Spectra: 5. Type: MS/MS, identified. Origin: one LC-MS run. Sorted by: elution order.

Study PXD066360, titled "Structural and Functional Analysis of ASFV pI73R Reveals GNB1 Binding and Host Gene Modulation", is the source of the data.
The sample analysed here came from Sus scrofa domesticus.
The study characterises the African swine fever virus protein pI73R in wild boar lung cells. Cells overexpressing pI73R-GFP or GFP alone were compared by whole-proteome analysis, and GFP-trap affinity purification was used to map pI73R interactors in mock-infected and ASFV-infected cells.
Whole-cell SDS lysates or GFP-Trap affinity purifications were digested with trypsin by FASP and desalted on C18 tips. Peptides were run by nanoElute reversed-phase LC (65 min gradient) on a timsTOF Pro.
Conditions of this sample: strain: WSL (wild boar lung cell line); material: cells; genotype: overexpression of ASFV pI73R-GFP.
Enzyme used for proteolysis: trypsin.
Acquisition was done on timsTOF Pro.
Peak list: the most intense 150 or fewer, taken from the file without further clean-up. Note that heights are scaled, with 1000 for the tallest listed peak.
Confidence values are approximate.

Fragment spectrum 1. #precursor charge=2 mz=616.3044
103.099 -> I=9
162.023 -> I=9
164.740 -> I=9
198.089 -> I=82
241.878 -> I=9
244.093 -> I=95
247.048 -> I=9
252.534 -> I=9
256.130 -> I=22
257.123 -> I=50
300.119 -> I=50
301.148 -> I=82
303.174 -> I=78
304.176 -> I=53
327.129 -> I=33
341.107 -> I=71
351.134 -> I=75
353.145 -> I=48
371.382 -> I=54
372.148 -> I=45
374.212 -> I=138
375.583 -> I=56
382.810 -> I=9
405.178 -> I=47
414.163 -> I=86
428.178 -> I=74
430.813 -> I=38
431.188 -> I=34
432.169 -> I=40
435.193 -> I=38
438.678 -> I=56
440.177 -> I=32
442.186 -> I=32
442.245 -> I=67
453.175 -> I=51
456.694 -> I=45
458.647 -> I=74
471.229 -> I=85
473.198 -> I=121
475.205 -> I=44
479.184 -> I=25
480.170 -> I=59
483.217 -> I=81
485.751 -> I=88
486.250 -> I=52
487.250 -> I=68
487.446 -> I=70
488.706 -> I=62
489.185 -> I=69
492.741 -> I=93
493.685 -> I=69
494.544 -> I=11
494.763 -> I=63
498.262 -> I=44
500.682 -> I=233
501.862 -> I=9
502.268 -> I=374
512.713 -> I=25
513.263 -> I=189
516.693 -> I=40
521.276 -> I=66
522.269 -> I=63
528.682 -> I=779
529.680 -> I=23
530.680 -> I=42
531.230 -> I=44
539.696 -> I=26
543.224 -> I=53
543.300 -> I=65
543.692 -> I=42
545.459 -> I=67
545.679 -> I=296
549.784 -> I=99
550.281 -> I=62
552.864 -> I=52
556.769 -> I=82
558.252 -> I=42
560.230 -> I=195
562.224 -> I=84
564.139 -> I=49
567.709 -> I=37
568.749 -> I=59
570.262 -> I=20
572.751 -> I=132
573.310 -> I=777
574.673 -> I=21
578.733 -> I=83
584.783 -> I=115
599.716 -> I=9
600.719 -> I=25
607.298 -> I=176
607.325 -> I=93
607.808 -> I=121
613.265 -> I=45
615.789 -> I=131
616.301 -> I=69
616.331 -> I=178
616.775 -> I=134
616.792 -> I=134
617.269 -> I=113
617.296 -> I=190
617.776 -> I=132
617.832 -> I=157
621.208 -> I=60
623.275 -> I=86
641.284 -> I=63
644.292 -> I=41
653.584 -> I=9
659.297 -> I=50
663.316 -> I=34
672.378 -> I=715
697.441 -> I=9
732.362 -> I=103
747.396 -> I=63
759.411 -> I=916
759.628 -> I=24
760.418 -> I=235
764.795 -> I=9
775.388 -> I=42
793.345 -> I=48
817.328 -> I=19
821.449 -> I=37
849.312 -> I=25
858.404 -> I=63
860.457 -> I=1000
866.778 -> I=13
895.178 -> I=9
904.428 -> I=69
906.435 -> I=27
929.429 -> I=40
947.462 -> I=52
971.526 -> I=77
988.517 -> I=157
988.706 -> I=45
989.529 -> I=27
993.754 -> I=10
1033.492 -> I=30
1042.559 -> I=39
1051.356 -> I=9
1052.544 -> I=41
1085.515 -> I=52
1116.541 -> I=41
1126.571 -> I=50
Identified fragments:
ion	m/z
y2 +QR	303.174
y3 +A	374.212
y4 +Q	502.268
y5 +A	573.310
y6 +V	672.378
y7 +S	759.411
y8 +T	860.457
y9 +Q	988.517
y9(2+)	494.763
b3 +DGA	244.093
b4 +Q	372.148
b5 +T	473.198
b6 +S	560.230
b7 +V	659.297
b9 +AQ	858.404
b10 +A	929.429
y9-H2O(2+)	485.751
y10-H2O(2+)	521.276
y11-H2O(2+)	549.784
b7-H2O	641.284
precursor-H2O(2+)	607.298
precursor(2+)	616.301
GAQ internal	257.123
AQT internal	301.148
y9-H2O(2+) iso1	486.250
y11-H2O(2+) iso1	550.281
y7 iso1	760.418
Proposed sequence: DGAQTSVAQAQR [near certain, 99%]
Mods: none | Chemical formula: C48H82N18O20 | Error: -0.8 ppm | Protein match: Nuclear mitotic apparatus protein 1 (NUMA1, A0A0B8RSH5) | Position in protein: 624-635

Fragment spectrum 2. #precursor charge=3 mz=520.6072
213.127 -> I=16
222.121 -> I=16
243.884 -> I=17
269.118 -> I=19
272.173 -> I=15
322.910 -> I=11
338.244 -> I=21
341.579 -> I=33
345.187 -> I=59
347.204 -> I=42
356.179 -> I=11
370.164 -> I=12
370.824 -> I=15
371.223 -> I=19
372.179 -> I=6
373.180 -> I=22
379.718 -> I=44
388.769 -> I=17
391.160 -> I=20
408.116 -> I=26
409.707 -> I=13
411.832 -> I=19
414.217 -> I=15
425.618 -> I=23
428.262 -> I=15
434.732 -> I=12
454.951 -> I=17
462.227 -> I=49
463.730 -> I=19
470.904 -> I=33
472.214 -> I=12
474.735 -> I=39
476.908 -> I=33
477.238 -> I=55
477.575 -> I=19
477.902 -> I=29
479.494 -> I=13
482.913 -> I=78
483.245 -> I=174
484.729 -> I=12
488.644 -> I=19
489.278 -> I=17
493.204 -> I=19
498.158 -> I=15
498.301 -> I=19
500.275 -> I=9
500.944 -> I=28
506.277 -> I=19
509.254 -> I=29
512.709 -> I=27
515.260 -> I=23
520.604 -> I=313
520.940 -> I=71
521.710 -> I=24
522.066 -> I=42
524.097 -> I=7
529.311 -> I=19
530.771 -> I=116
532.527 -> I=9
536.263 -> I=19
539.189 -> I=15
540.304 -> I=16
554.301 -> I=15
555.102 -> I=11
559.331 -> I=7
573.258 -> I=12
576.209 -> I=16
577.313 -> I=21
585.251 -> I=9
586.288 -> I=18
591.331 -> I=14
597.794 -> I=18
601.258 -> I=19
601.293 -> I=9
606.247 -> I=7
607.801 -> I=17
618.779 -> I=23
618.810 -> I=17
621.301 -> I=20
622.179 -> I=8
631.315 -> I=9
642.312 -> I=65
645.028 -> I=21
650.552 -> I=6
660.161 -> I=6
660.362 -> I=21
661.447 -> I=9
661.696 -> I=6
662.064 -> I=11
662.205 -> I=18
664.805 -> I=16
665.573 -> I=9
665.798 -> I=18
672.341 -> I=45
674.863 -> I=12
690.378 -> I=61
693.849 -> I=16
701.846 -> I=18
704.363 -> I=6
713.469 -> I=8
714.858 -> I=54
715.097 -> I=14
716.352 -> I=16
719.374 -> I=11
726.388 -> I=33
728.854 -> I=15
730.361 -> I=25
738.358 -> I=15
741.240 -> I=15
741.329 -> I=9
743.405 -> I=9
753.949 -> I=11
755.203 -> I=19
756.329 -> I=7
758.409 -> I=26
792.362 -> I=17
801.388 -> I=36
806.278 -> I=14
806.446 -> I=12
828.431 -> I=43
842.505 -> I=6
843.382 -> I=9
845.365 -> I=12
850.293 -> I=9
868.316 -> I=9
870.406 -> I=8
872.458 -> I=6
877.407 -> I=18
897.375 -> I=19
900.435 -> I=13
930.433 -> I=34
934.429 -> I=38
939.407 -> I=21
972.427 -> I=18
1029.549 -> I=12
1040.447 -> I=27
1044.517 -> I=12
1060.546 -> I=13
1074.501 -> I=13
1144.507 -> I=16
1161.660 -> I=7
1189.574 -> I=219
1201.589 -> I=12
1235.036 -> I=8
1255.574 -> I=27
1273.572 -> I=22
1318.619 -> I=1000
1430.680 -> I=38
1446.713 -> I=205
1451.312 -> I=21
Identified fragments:
ion	m/z
y3 +TAR	347.204
y4 +D	462.227
y6(2+) +AR	345.187
y7(2+) +E	409.707
y9(2+) +LE	530.771
y10 +E	1189.574
y11 +E	1318.619
y12 +K	1446.713
y12(3+)	482.913
b3 +LKE	371.223
b4 +E	500.275
y6-NH3	672.341
y7-NH3	801.388
y8-NH3	930.433
y10-H2O(2+)	586.288
y12-H2O(2+)	714.858
b4-NH3	483.245
precursor(3+)	520.604
RDT internal	373.180
EARD internal	472.214
precursor(3+) iso1	520.940
Proposed sequence: LKEELEEARDTAR [near certain, 99%]
Mods: none | Chemical formula: C64H110N20O25 | Error: +3.0 ppm

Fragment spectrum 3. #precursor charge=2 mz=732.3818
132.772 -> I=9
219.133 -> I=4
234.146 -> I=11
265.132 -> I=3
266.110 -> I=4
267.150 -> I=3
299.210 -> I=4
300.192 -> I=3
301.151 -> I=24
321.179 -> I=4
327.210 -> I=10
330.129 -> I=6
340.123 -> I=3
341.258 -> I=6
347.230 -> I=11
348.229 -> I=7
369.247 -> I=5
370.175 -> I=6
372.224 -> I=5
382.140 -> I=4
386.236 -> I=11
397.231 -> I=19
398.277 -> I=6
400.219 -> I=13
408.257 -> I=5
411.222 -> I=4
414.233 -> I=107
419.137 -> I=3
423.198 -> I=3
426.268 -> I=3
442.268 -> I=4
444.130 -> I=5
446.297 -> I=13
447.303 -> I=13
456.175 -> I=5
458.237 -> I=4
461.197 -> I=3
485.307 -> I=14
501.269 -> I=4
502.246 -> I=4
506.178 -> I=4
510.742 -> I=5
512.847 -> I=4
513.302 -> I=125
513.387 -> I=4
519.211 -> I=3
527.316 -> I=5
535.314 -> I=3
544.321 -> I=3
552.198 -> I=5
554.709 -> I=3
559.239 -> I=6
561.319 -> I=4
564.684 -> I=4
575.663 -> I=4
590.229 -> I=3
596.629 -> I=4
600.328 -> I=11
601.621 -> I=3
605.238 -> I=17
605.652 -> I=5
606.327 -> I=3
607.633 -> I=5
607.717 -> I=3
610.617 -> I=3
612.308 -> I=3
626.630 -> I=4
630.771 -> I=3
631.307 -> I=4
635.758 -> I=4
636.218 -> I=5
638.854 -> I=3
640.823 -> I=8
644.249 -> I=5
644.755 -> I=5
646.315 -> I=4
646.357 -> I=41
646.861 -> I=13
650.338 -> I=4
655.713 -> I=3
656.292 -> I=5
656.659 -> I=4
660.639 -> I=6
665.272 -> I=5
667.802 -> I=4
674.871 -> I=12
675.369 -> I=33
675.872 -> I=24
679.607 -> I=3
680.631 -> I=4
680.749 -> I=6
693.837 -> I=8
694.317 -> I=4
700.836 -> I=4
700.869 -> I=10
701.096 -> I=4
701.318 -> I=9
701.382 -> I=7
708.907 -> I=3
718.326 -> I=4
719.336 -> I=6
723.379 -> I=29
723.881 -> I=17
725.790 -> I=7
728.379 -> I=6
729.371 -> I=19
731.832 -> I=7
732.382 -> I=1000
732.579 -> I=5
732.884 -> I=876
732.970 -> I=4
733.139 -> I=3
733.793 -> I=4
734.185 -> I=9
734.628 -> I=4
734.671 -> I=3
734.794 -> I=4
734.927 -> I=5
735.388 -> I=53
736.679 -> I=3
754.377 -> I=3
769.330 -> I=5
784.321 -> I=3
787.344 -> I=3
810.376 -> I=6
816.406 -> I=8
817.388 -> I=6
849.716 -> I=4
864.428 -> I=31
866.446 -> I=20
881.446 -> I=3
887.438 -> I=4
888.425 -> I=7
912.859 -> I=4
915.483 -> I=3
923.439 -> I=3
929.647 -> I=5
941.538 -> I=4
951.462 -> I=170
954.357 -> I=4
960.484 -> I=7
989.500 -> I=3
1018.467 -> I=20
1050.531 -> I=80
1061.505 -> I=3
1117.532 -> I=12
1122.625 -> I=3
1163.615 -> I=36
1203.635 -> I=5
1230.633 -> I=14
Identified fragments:
ion	m/z
y2 +SK	234.146
y3 +L	347.230
y4 +V	446.297
y5 +D	561.319
y7 +SS	735.388
y8 +E	864.428
y9 +S	951.462
y10 +V	1050.531
y11 +L	1163.615
y12(2+) +K	646.357
y13(2+) +G	674.871
b3 +DGK	301.151
b4 +L	414.233
b5 +V	513.302
b6 +S	600.328
b7 +E	729.371
b8 +S	816.406
b10 +SD	1018.467
b11 +V	1117.532
b12 +L	1230.633
a5	485.307
a7	701.382
precursor-H2O(2+)	723.379
precursor(2+)	732.382
GKL internal	299.210
LVS internal	300.192
GKLV internal	398.277
ESSD internal	419.137
y12(2+) iso1	646.861
precursor-H2O(2+) iso1	723.881
precursor(2+) iso1	732.884
Proposed sequence: DGKLVSESSDVLSK [near certain, 99%]
Mods: none | Chemical formula: C61H106N16O25 | Error: -1.7 ppm

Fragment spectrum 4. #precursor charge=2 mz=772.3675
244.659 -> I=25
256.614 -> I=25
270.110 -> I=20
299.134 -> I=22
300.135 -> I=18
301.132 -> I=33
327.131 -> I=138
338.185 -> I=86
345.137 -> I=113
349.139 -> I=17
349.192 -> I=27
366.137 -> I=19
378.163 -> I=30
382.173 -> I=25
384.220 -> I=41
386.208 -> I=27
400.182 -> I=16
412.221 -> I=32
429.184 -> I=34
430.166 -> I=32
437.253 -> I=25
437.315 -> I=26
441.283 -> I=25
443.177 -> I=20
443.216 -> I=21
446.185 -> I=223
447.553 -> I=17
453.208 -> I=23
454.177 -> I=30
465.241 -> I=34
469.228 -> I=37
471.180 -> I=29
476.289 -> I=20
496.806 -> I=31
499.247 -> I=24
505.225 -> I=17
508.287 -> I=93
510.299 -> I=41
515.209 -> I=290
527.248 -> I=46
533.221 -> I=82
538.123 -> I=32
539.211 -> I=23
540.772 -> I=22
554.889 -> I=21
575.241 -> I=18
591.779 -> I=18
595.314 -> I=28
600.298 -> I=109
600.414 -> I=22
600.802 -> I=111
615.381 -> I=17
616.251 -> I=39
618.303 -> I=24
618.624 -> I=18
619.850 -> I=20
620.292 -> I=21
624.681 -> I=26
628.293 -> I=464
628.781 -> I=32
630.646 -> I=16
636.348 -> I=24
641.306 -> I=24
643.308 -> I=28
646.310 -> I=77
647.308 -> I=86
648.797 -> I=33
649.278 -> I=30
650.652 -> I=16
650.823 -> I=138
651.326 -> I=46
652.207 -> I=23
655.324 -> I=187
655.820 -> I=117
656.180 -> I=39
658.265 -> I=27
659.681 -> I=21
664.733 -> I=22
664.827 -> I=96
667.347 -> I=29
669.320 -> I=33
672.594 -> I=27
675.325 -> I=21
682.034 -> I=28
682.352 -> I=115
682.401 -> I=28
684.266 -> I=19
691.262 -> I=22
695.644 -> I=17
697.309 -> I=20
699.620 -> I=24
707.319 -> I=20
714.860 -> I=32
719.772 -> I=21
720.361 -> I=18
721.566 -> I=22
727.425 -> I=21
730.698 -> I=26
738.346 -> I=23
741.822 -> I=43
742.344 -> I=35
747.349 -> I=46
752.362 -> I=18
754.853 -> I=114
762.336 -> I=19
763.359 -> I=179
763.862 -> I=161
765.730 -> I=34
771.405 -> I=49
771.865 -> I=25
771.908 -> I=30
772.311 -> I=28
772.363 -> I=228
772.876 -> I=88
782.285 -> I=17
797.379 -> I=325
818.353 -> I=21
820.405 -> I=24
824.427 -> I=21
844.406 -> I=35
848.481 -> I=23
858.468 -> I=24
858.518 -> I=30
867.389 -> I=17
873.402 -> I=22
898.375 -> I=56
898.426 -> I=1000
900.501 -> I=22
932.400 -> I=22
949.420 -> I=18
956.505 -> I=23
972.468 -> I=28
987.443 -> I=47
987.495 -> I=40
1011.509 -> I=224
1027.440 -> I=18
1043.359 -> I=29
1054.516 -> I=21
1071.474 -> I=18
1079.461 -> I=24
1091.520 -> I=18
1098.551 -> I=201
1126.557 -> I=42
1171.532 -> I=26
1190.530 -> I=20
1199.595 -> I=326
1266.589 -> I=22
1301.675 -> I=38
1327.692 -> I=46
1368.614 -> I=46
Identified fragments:
ion	m/z
y2 +YR	338.185
y3 +V	437.253
y4 +A	508.287
y5 +S	595.314
y6 +S	682.352
y7 +D	797.379
y8 +T	898.426
y9 +I	1011.509
y10 +S	1098.551
y11 +T	1199.595
y11(2+)	600.298
y13(2+) +TQ	714.860
b3 +DTQ	345.137
b4 +T	446.185
b5 +S	533.221
b6 +I	646.310
b7 +T	747.349
b9 +DS	949.420
y10-H2O(2+)	540.772
y11-NH3(2+)	591.779
y12-H2O(2+)	655.324
b3-H2O	327.131
b5-H2O	515.209
b6-H2O	628.293
b9-NH3	932.400
a5	505.225
precursor-H2O(2+)	763.359
precursor(2+)	772.363
y11(2+) iso1	600.802
y12-H2O(2+) iso1	655.820
precursor-H2O(2+) iso1	763.862
Proposed sequence: DTQTSITDSSAVYR [near certain, 99%]
Mods: none | Chemical formula: C63H102N18O27 | Error: +2.8 ppm

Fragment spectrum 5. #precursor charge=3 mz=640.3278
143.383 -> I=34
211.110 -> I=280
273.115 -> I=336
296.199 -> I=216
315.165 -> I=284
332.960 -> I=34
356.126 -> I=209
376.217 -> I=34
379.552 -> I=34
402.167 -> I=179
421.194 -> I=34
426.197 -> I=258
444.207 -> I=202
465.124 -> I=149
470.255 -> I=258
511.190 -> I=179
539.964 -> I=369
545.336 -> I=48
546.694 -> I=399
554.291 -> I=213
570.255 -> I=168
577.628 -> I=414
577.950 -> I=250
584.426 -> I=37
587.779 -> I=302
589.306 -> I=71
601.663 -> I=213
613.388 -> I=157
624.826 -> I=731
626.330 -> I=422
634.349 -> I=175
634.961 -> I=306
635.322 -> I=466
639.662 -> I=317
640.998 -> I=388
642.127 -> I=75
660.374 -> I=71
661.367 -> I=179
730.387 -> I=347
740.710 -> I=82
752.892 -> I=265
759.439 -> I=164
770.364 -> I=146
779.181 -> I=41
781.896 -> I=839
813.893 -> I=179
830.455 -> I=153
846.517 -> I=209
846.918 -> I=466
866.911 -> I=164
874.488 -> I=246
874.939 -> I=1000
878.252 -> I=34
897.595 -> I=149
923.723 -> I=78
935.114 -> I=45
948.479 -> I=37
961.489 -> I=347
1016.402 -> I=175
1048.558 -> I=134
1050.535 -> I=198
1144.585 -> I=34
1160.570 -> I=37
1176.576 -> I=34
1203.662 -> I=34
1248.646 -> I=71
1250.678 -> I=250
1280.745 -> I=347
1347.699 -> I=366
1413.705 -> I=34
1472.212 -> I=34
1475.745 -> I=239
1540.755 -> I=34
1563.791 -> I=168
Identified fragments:
ion	m/z
y4	545.336
y5 +D	660.374
y6 +V	759.439
y8 +SD	961.489
y11 +SLS	1248.646
y11(2+)	624.826
y12 +V	1347.699
y13 +Q	1475.745
y14(2+) +S	781.896
y16(2+) +GE	874.939
b5	444.207
y10-NH3	1144.585
b5-H2O	426.197
SQV internal	315.165
Proposed sequence: GLGESQVSLSSDVDELKR [near certain, 99%]
Mods: none | Chemical formula: C79H135N23O32 | Error: -1.4 ppm